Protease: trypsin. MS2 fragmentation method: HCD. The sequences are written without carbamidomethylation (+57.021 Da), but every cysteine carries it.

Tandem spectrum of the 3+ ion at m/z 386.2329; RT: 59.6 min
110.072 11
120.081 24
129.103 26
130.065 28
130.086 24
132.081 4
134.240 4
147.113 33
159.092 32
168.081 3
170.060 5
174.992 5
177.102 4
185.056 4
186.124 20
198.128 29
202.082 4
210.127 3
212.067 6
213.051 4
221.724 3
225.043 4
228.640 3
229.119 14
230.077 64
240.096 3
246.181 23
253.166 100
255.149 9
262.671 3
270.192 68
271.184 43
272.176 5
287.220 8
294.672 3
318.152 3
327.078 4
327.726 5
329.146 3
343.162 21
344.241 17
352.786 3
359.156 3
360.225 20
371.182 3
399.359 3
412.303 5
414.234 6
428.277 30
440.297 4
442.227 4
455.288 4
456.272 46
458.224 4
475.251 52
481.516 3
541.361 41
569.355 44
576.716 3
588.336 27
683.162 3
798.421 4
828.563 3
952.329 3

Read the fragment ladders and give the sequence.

Neutral precursor mass: 1155.677 Da, from m/z 386.2329 at charge 3+.

y series (read from the C-terminus; start 19.018, water plus a proton):
y1 147.113: +128.095 = K
y2 246.181: +99.068 = V
y3 360.225: +114.044 = N
y4 475.251: +115.026 = D
y5 588.336: +113.085 = L/I
What is left from the last y ion to MH+: 568.35 = an unresolved gap

From the N-terminus, the b series, with one proton (1.007) as its origin:
b2 270.192: +269.185 = a mass that would fit L/I + R
b3 456.272: +186.080 = W
b4 569.355: +113.083 = L/I

Reading, N- to C-terminus: <269.185>WLLDNVK (unresolved stretches are given as masses). Any L could be I.

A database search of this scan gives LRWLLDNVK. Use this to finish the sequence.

269.185: LR, 269.185 by calculation
Total: 1155.676 Da calculated, 1155.677 Da from the precursor.

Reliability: 99%
Peak annotations:
  147.113 y1
  246.181 y2
  360.225 y3
  475.251 y4
  588.336 y5
  294.672 y5++
  270.192 b2
  456.272 b3
  228.640 b3++
  569.355 b4
  129.103 y1-H2O
  130.086 y1-NH3
  458.224 y4-NH3
  253.166 b2-NH3
  428.277 a3
  541.361 a4
  202.082 int(DN-CO)
  229.119 int(LD)
  230.077 int(DN)
  329.146 int(DNV)
  343.162 int(LDN)
  442.227 int(LDNV)
  159.092 immonium W